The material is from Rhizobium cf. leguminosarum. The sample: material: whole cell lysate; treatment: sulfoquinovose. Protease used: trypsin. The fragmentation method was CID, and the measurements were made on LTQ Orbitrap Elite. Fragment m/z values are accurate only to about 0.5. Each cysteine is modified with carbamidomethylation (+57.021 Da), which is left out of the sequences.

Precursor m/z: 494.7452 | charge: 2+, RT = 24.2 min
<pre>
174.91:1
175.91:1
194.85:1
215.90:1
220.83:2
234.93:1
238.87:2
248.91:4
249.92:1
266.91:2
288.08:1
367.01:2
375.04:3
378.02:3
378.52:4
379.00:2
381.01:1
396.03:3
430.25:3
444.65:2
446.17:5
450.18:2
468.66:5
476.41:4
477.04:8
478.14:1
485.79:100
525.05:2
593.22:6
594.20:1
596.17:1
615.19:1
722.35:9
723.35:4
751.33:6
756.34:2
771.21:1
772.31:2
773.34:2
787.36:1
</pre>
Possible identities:
  EHEFASIR 0.99
Molecular formula: C43H65N13O14
Mass error: -1.6 ppm
Backbone bonds with an ion: 5 of 7
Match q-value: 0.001
Residues whose order the peaks leave open: S6-R8
Ion assignments:
<pre>
174.91:1 "none"
175.91:1 "none"
194.85:1 "none"
215.90:1 "none"
220.83:2 "none"
234.93:1 "none"
238.87:2 "a2"
248.91:4 "b2-H2O"
249.92:1 "none"
266.91:2 "b2"
288.08:1 "none"
367.01:2 "none"
375.04:3 "y3"
378.02:3 "b3-H2O"
378.52:4 "none"
379.00:2 "none"
381.01:1 "none"
396.03:3 "b3"
430.25:3 "y7++"
444.65:2 "none"
446.17:5 "y4"
450.18:2 "none"
468.66:5 "none"
476.41:4 "none"
477.04:8 "none"
478.14:1 "none"
485.79:100 "precursor-H2O++"
525.05:2 "none"
593.22:6 "y5"
594.20:1 "y5 isotope"
596.17:1 "none"
615.19:1 "none"
722.35:9 "y6"
723.35:4 "y6 isotope"
751.33:6 "none"
756.34:2 "none"
771.21:1 "none"
772.31:2 "none"
773.34:2 "none"
787.36:1 "none"
</pre>